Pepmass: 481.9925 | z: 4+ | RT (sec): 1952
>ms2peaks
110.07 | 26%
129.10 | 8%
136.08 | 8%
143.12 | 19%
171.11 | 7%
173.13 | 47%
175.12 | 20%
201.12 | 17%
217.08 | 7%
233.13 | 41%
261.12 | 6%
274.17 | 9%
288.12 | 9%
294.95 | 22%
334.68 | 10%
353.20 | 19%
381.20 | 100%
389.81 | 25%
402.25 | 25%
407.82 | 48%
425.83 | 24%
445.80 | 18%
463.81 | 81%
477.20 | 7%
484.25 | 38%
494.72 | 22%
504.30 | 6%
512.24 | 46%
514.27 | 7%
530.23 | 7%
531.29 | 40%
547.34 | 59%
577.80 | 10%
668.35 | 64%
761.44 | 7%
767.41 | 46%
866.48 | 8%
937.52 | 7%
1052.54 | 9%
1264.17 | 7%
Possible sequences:
- RSHMPYTDAVVHEVQR, probability 99%
Modifications: none; Precursor error: +1.8 ppm; Explained intensity: 60%; Cleavages seen: 10 of 15; Protein match: Cytochrome P450 2C9 (CYP2C9, P11712); Species: Homo sapiens; Neutral mass: 1923.941 Da; Order not fixed by the main ion series: R1-H3, P5-T7, V14-Q15
Identified fragments:
  175.12 y1
  402.25 y3
  531.29 y4
  668.35 y5
  334.68 y5^2
  767.41 y6
  866.48 y7
  937.52 y8
  1052.54 y9
  381.20 b3
  512.24 b4
  494.72 b8^2
  530.23 b9^2
  353.20 a3
  484.25 a4
  143.12 int(AV-28)
  171.11 int(AV)
  217.08 int(TD)
  233.13 int(PY-28)
  261.12 int(PY)
  288.12 int(TDA)
  477.20 int(PYTD)
  110.07 Imm-H
  136.08 Imm-Y

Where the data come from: The biological material was derived from Homo sapiens. Fragmentation was carried out by HCD.